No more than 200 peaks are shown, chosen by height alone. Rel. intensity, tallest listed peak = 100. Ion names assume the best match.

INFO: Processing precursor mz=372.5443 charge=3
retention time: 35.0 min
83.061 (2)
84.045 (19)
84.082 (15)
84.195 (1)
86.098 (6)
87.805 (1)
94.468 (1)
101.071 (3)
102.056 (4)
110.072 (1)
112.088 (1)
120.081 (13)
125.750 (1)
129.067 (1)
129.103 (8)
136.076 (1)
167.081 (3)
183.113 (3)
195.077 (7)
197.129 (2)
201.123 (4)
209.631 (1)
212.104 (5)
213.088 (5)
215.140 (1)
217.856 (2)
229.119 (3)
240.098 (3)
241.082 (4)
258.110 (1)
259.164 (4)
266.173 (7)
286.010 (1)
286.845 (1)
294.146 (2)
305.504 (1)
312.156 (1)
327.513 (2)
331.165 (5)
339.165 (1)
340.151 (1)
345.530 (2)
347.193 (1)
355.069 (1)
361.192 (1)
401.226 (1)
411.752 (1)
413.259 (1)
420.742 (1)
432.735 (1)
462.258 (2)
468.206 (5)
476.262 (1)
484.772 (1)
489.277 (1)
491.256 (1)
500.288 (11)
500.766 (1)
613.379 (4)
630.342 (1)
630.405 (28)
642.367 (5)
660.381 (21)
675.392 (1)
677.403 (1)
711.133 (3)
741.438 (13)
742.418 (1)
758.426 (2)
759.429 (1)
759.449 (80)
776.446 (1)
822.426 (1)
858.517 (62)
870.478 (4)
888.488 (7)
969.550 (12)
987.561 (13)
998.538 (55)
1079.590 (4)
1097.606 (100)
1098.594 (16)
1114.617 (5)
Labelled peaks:
  84.045 imm(E-H2O)
  86.098 imm(L/I)
  101.071 a1
  102.056 imm(E)
  112.088 imm(R-NH3)
  183.113 int(IS-H2O)
  201.123 int(IS)
  229.119 int(EV)
  240.098 b2-H2O
  241.082 b2-NH3
  258.110 b2
  259.164 y4^2+
  286.845 y7^3+
  339.165 b3-H2O
  340.151 b3-NH3
  413.259 y3-NH3
  468.206 b4-H2O
  491.256 b8-NH3^2+
  613.379 y5-NH3
  630.405 y5
  741.438 y6-H2O
  742.418 y6-NH3
  759.449 y6
  858.517 y7
  969.550 y8-H2O
  987.561 y8
  998.538 b8
Ranking:
* QEVEISRRV: 0.99
Mods: none
Formula: C46H82N16O16
Calculated mass: 1114.6095 Da
Error: +1.4 ppm
Share of listed intensity explained: 54%
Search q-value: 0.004
Source protein: Ubiquitin carboxyl-terminal hydrolase 10 (USP10, Q14694)
Observed mass: 1114.611 Da
Residues whose order the peaks leave open: S6-R8

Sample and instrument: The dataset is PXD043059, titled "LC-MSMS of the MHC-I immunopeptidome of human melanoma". The sample was taken from Homo sapiens. Sample conditions: extract: MHC class I immunoprecipitated peptides. The analysis was done without digesting the sample with a protease. These spectra were measured on orbitrap.